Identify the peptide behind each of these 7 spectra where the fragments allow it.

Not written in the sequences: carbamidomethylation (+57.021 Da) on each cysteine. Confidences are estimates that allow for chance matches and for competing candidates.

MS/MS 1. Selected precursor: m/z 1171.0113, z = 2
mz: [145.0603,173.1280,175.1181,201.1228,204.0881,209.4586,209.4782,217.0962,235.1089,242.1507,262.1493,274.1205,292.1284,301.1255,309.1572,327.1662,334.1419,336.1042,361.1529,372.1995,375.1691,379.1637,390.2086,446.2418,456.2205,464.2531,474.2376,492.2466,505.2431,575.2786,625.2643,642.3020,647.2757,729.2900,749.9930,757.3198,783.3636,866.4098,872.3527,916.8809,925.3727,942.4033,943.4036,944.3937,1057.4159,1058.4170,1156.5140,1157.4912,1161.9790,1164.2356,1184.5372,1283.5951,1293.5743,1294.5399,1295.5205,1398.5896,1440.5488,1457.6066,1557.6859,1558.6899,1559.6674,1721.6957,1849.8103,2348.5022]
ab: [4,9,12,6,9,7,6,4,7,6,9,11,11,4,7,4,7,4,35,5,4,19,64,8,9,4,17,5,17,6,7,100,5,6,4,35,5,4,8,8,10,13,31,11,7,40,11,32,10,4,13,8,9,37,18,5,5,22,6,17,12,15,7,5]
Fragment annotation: 175.1181 = y1, 262.1493 = y2, 390.2086 = y3, 505.2431 = y4, 642.3020 = y5, 757.3198 = y6, 872.3527 = y7, 943.4036 = y8, 1058.4170 = y9, 1157.4912 = y10, 1294.5399 = y11, 1457.6066 = y12, 1721.6957 = y14, 1849.8103 = y15, 925.3727 = y15²⁺, 145.0603 = b2, 292.1284 = b3, 379.1637 = b4, 492.2466 = b5, 783.3636 = b7, 1184.5372 = b10, 1283.5951 = b11, 372.1995 = y3-H2O, 625.2643 = y5-NH3, 1440.5488 = y12-NH3, 916.8809 = y15-NH3²⁺, 274.1205 = b3-H2O, 361.1529 = b4-H2O, 474.2376 = b5-H2O, 866.4098 = b8-H2O, 464.2531 = a5, 173.1280 = internal-SI-CO, 201.1228 = internal-SI, 217.0962 = internal-SF-H2O, 235.1089 = internal-SF, 242.1507 = internal-IQ
Sequence: GSFSIQYTYHVDAN(+0.98)DHDQSR
Match probability: 80%
Also possible: none

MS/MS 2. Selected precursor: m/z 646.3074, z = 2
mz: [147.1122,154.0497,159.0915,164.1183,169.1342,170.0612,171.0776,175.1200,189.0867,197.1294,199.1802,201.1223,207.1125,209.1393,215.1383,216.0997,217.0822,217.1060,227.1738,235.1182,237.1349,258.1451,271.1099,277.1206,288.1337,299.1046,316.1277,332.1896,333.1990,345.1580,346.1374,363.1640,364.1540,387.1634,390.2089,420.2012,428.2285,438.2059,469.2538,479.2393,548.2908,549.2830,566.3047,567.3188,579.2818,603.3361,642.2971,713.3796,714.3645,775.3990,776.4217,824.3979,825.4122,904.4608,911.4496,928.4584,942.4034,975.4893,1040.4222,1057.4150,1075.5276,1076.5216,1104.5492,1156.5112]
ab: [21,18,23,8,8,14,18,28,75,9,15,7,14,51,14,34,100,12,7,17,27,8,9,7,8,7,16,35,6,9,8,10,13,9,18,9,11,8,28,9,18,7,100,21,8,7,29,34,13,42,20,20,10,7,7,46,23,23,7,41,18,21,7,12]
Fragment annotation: 147.1122 = y1, 332.1896 = y3, 469.2538 = y4, 566.3047 = y5, 713.3796 = y6, 928.4584 = y8, 1075.5276 = y9, 217.0822 = b2, 364.1540 = b3, 258.1451 = y2-NH3, 549.2830 = y5-NH3, 824.3979 = y7-NH3, 911.4496 = y8-NH3, 346.1374 = b3-H2O, 942.4034 = b8-H2O, 189.0867 = a2, 216.0997 = internal-SQ, 235.1182 = internal-PH, 277.1206 = internal-EF, 345.1580 = internal-FSQ-H2O, 363.1640 = internal-FSQ, 420.2012 = internal-PHGQ, 1076.5216 = y9 M+1
Sequence: SEFSQFPHGQK
Match probability: 99%
Also possible: none
Elemental formula: C58H82N16O18
Theoretical neutral mass: 1290.5993 Da
Precursor error: +0.7 ppm
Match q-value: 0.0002
Protein: Semenogelin-1 (SEMG1, P04279)
Taxon: Homo sapiens
Specificity: one end was not made by the enzyme

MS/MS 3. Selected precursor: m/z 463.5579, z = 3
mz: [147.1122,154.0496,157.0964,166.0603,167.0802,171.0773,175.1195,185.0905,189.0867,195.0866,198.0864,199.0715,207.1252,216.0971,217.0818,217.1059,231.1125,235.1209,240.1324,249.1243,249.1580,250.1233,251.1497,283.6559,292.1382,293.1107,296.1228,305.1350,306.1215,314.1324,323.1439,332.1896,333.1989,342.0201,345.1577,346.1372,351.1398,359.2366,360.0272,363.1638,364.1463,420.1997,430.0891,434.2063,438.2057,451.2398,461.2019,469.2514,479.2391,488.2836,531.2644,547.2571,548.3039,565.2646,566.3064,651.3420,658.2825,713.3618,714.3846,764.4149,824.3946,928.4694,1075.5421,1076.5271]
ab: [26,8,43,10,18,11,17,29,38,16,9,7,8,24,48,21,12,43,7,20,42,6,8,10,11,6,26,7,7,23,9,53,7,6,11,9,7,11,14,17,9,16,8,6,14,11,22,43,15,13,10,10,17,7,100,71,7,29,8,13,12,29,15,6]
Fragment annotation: 147.1122 = y1, 332.1896 = y3, 469.2514 = y4, 566.3064 = y5, 283.6559 = y5²⁺, 713.3618 = y6, 928.4694 = y8, 1075.5421 = y9, 185.0905 = b2, 314.1324 = b3, 461.2019 = b4, 451.2398 = y4-H2O, 824.3946 = y7-NH3, 167.0802 = b2-H2O, 296.1228 = b3-H2O, 658.2825 = b6-H2O, 157.0964 = a2, 189.0867 = internal-SE-CO, 195.0866 = internal-HG, 198.0864 = internal-SQ-H2O, 199.0715 = internal-SE-H2O, 216.0971 = internal-SQ, 217.0818 = internal-SE, 292.1382 = internal-PHG, 323.1439 = internal-HGQ, 345.1577 = internal-FSQ-H2O, 346.1372 = internal-SEF-H2O, 363.1638 = internal-FSQ, 364.1463 = internal-SEF, 420.1997 = internal-PHGQ
Sequence: PSEFSQFPHGQK
Match probability: 99%
Also possible: none
Elemental formula: C63H89N17O19
Theoretical neutral mass: 1387.6521 Da
Precursor error: -0.1 ppm
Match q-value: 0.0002
Protein: Semenogelin-1 (SEMG1, P04279)
Taxon: Homo sapiens
Specificity: one end was not made by the enzyme

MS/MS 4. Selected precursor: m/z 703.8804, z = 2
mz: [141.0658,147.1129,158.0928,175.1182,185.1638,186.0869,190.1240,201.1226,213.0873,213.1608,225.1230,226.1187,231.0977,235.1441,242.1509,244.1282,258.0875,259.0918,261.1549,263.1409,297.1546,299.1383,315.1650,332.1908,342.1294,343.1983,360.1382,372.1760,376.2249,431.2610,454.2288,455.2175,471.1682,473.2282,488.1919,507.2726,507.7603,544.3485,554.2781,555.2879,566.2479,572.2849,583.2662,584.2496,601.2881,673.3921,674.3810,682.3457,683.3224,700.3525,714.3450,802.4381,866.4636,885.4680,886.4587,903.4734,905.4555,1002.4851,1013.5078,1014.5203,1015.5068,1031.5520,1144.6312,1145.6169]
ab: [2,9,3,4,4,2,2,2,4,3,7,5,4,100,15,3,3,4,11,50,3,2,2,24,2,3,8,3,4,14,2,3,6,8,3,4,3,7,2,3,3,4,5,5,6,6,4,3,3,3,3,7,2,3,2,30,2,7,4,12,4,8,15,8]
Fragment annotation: 147.1129 = y1, 261.1549 = y2, 332.1908 = y3, 431.2610 = y4, 544.3485 = y5, 673.3921 = y6, 802.4381 = y7, 903.4734 = y8, 1031.5520 = y9, 1144.6312 = y10, 263.1409 = b2, 376.2249 = b3, 244.1282 = y2-NH3, 315.1650 = y3-NH3, 885.4680 = y8-H2O, 886.4587 = y8-NH3, 1013.5078 = y9-H2O, 1014.5203 = y9-NH3, 507.2726 = y9-H2O²⁺, 507.7603 = y9-NH3²⁺, 235.1441 = a2, 158.0928 = internal-AN-CO, 185.1638 = internal-VL-CO, 186.0869 = internal-AN, 213.0873 = internal-TE-H2O, 213.1608 = internal-VL, 231.0977 = internal-TE, 242.1509 = internal-LQ, 259.0918 = internal-EE, 343.1983 = internal-LQT, 372.1760 = internal-EEL, 473.2282 = internal-TEEL
Sequence: YVLQTEELVANK
Match probability: 99%
Also possible: none
Elemental formula: C63H103N15O21
Theoretical neutral mass: 1405.7453 Da
Precursor error: +0.7 ppm
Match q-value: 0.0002
Protein: Semenogelin-1 (SEMG1, P04279)
Taxon: Homo sapiens
Specificity: one end was not made by the enzyme

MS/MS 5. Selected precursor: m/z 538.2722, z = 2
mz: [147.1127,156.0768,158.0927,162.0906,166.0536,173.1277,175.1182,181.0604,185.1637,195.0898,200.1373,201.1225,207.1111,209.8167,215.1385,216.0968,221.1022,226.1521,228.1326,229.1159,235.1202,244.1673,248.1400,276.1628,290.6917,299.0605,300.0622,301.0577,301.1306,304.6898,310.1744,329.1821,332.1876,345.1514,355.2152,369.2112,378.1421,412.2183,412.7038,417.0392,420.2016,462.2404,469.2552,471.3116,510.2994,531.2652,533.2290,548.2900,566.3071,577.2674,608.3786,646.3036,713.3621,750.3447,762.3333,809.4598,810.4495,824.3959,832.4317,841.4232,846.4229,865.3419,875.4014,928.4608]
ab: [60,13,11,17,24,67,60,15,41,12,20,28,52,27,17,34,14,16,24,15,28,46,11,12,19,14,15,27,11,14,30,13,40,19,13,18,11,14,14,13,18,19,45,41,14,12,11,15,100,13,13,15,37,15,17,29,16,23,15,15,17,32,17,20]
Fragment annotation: 147.1127 = y1, 332.1876 = y3, 469.2552 = y4, 566.3071 = y5, 713.3621 = y6, 841.4232 = y7, 928.4608 = y8, 824.3959 = y7-NH3, 412.7038 = y7-NH3²⁺, 345.1514 = b3-H2O, 207.1111 = a2
Sequence: FSQFPHGQK
Match probability: 99%
Also possible: none
Elemental formula: C50H70N14O13
Theoretical neutral mass: 1074.5247 Da
Precursor error: +4.8 ppm
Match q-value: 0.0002
Protein: Semenogelin-1 (SEMG1, P04279)
Taxon: Homo sapiens
Specificity: one end was not made by the enzyme

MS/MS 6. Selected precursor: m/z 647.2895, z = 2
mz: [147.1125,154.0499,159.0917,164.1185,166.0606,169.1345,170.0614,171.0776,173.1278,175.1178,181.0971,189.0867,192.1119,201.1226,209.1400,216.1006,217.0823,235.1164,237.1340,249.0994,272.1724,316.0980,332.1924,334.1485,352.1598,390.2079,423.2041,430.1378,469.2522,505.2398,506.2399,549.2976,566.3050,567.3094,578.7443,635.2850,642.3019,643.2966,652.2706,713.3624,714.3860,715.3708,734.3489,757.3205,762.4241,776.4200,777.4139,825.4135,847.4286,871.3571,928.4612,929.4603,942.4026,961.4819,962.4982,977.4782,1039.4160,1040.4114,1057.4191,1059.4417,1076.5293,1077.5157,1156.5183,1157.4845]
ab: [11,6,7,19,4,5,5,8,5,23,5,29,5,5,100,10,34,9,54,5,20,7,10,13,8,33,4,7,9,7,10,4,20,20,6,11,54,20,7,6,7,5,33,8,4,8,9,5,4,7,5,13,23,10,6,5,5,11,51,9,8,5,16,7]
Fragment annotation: 175.1178 = y1, 390.2079 = y3, 505.2398 = y4, 642.3019 = y5, 757.3205 = y6, 871.3571 = y7, 942.4026 = y8, 1057.4191 = y9, 1156.5183 = y10, 578.7443 = y10²⁺, 237.1340 = b2, 352.1598 = b3, 423.2041 = b4, 652.2706 = b6, 1039.4160 = y9-H2O, 1040.4114 = y9-NH3, 334.1485 = b3-H2O, 209.1400 = a2
Sequence: HVDANDHDQSR
Match probability: 90%
Also possible: none
Elemental formula: C50H76N20O21
Theoretical neutral mass: 1292.5494 Da
Precursor error: +11.6 ppm
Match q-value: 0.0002
Protein: Semenogelin-1 (SEMG1, P04279)
Taxon: Homo sapiens
Specificity: one end was not made by the enzyme

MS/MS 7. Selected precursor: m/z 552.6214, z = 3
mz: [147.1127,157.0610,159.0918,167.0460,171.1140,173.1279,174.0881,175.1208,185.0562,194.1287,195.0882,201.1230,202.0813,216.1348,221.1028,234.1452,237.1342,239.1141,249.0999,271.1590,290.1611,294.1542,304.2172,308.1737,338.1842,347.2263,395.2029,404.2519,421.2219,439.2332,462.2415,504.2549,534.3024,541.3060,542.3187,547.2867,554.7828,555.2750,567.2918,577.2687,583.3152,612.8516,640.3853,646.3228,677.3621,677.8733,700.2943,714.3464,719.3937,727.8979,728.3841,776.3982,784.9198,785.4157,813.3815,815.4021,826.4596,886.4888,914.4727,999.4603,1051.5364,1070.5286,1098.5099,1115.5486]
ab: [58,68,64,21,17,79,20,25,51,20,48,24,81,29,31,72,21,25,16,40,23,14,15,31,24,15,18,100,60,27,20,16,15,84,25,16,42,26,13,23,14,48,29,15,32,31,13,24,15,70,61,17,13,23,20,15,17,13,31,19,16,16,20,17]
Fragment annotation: 147.1127 = y1, 234.1452 = y2, 347.2263 = y3, 404.2519 = y4, 541.3060 = y5, 271.1590 = y5²⁺, 640.3853 = y6, 826.4596 = y7, 612.8516 = y10²⁺, 677.3621 = y11²⁺, 727.8979 = y12²⁺, 784.9198 = y13²⁺, 202.0813 = b2, 1115.5486 = b9, 216.1348 = y2-H2O, 776.3982 = y13-NH3²⁺, 185.0562 = b2-NH3, 700.2943 = b6-NH3, 813.3815 = b7-NH3, 999.4603 = b8-NH3, 1098.5099 = b9-NH3, 646.3228 = b11-H2O²⁺, 174.0881 = a2, 171.1140 = internal-GL, 173.1279 = internal-LS-CO, 195.0882 = internal-HG, 201.1230 = internal-LS, 237.1342 = internal-VH, 294.1542 = internal-VHG, 308.1737 = internal-HGL, 395.2029 = internal-HGLS, 159.0918 = imm(W), 785.4157 = y13²⁺ M+1
Sequence: SNTEERLWVHGLSK
Match probability: 99%
Also possible: none
Elemental formula: C72H114N22O23
Theoretical neutral mass: 1654.8427 Da
Precursor error: -0.2 ppm
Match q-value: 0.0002
Protein: Semenogelin-1 (SEMG1, P04279)
Taxon: Homo sapiens
Specificity: one end was not made by the enzyme

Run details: In terms of species, the sample is from Homo sapiens. The study compares the proteome of whole ejaculate with the proteomes of seminal plasma and spermatozoa separated from the same ejaculate. The aim is to judge whether ejaculate can serve as a simple specimen for protein markers of male fertility. Semen came from three healthy normozoospermic fertile donors; each fraction was measured by label-free shotgun proteomics with technical replicate injections. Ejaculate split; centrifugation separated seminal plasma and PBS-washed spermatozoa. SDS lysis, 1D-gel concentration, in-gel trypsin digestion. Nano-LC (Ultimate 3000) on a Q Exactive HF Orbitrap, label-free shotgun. The proteins underwent trypsin digestion. Acquisition instrument: Q Exactive HF.